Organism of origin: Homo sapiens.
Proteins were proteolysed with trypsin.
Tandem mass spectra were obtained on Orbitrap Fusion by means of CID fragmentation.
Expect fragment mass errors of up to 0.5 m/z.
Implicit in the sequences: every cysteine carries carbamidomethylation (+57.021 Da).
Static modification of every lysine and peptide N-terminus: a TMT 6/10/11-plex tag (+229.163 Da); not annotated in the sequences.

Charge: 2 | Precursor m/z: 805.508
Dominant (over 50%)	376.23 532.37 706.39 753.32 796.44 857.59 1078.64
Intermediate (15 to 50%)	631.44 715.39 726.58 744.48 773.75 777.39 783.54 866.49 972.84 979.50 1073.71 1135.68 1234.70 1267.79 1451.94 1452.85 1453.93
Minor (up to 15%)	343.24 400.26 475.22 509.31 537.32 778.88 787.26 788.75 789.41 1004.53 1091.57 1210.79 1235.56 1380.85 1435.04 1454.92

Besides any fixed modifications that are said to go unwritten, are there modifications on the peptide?
No, there is none to report.

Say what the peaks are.
b5 753.32
y6 857.59
y3 532.37
precursor-18(2+) 796.44
b8 1078.64
y1 376.23
y10 1267.79
b10 1234.70
y4 631.44
b7 979.50
y8 1073.71
y5 744.48
b6 866.49
b9 1135.68
y9 1210.79
b3 537.32
b2 400.26
b1 343.24
b10 isotope 1235.56
a3 509.31
y2 475.22

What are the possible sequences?
LGHTDILVGVK
P(correct): 99%
Could also be: none close

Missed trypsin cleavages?
Count: 0.

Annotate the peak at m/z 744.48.
The m/z 744.48 peak is y5, meaning the last 5 residues (LVGVK), charge 1+.